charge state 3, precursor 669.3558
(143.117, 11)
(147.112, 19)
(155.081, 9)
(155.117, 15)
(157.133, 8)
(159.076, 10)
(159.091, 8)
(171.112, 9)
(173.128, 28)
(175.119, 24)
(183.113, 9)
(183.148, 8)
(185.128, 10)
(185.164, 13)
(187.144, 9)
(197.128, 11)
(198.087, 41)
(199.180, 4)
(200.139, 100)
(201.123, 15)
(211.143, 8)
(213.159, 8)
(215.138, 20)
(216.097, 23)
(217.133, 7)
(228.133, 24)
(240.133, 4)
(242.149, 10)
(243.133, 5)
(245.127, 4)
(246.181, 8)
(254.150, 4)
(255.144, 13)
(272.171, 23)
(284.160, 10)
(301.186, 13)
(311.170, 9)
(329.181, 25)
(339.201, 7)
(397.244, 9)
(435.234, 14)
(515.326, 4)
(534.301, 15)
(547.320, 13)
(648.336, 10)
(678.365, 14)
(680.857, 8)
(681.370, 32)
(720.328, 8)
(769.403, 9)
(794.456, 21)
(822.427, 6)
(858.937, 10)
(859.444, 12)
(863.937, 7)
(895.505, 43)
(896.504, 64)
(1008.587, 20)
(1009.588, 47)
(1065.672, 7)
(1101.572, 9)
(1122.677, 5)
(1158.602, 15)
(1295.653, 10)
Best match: [Carbamidomethyl]-GLEIGLAHGYFLMGPFVK (moderate, 65%); GLE[Carbamidomethyl]IGLAHGYFLMGPFVK (very low, 5%); something else (very low, 30%)
Measured neutral mass: 2005.046 Da
Annotated peaks (best match):
(143.117, 11) "unknown"
(147.112, 19) "y1"
(155.081, 9) "unknown"
(155.117, 15) "unknown"
(157.133, 8) "unknown"
(159.076, 10) "unknown"
(159.091, 8) "unknown"
(171.112, 9) "unknown"
(173.128, 28) "unknown"
(175.119, 24) "unknown"
(183.113, 9) "unknown"
(183.148, 8) "unknown"
(185.128, 10) "unknown"
(185.164, 13) "unknown"
(187.144, 9) "unknown"
(197.128, 11) "y3++"
(198.087, 41) "unknown"
(199.180, 4) "unknown"
(200.139, 100) "a2"
(201.123, 15) "unknown"
(211.143, 8) "unknown"
(213.159, 8) "unknown"
(215.138, 20) "unknown"
(216.097, 23) "unknown"
(217.133, 7) "unknown"
(228.133, 24) "b2"
(240.133, 4) "unknown"
(242.149, 10) "int GLA"
(243.133, 5) "unknown"
(245.127, 4) "unknown"
(246.181, 8) "y2"
(254.150, 4) "unknown"
(255.144, 13) "unknown"
(272.171, 23) "unknown"
(284.160, 10) "unknown"
(301.186, 13) "unknown"
(311.170, 9) "unknown"
(329.181, 25) "a3"
(339.201, 7) "unknown"
(397.244, 9) "unknown"
(435.234, 14) "unknown"
(515.326, 4) "unknown"
(534.301, 15) "unknown"
(547.320, 13) "y5"
(648.336, 10) "y11++"
(678.365, 14) "y6"
(680.857, 8) "unknown"
(681.370, 32) "unknown"
(720.328, 8) "unknown"
(769.403, 9) "unknown"
(794.456, 21) "unknown"
(822.427, 6) "unknown"
(858.937, 10) "unknown"
(859.444, 12) "unknown"
(863.937, 7) "unknown"
(895.505, 43) "unknown"
(896.504, 64) "unknown"
(1008.587, 20) "unknown"
(1009.588, 47) "unknown"
(1065.672, 7) "unknown"
(1101.572, 9) "y9"
(1122.677, 5) "unknown"
(1158.602, 15) "y10"
(1295.653, 10) "y11"

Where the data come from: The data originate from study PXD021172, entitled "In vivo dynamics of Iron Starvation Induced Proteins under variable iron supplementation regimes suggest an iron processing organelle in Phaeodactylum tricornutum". The sample material stems from Phaeodactylum tricornutum. The study follows the in vivo localisation of fluorescently tagged iron starvation induced proteins in the diatom Phaeodactylum tricornutum under different iron sources and iron status. A global proteomic analysis compared iron-deficient cells with iron-deficient cells exposed to the siderophore-analogue gallium-desferrichrome (Ga(III)-DFCH) to identify cellular responses to siderophores. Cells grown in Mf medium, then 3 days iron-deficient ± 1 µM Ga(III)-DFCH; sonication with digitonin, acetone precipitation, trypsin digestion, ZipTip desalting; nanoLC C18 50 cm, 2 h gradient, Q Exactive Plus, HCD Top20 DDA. Conditions of this sample: material: cells. Digestion enzyme: trypsin. Instrument: Q Exactive Plus.